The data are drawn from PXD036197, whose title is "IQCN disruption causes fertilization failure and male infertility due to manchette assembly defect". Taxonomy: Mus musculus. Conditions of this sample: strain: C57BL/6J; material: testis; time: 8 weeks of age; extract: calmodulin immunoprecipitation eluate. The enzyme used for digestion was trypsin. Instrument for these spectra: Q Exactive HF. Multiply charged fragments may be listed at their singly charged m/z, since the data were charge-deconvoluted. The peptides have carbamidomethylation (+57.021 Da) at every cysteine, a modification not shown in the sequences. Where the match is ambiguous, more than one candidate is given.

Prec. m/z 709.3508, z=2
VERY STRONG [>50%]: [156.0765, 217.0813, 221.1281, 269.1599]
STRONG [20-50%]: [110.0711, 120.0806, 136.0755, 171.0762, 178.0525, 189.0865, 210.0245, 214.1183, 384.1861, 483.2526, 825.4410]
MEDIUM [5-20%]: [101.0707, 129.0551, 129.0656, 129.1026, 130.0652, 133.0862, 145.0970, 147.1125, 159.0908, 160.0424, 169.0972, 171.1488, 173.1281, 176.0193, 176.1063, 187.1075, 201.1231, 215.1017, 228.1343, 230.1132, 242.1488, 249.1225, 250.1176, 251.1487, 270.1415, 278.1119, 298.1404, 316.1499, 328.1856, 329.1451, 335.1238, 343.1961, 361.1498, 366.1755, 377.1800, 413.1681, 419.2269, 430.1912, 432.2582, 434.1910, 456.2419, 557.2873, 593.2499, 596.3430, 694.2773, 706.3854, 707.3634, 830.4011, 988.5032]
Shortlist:
1. TDVNYTQLVDLH	0.99
Modifications: none
Chemical formula: C62H96N16O22
Monoisotopic mass: 1416.6885 Da
Precursor error: -1.0 ppm
Share of listed intensity explained: 66%
Bond coverage: 9 of 11
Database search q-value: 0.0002
Cleavage: one end was not made by the enzyme
Order taken from the database: T1-D2, T6-Q7
Labelled peaks: 156.08 (y1), 269.16 (y2), 384.19 (y3), 483.25 (y4), 596.34 (y5), 825.44 (y7), 988.50 (y8), 217.08 (b2), 316.15 (b3), 430.19 (b4), 593.25 (b5), 251.15 (y2-H2O), 366.18 (y3-H2O), 706.39 (y6-H2O), 707.36 (y6-NH3), 298.14 (b3-H2O), 413.17 (b4-NH3), 189.09 (a2), 187.11 (int. DV-CO), 214.12 (int. VN), 215.10 (int. DV), 230.11 (int. TQ), 242.15 (int. QL), 250.12 (int. NY-CO), 278.11 (int. NY), 328.19 (int. LVD), 329.15 (int. DVN), 343.20 (int. TQL), 377.18 (int. VNY), 456.24 (int. QLVD), 101.07 (imm Q), 110.07 (imm H), 136.08 (imm Y)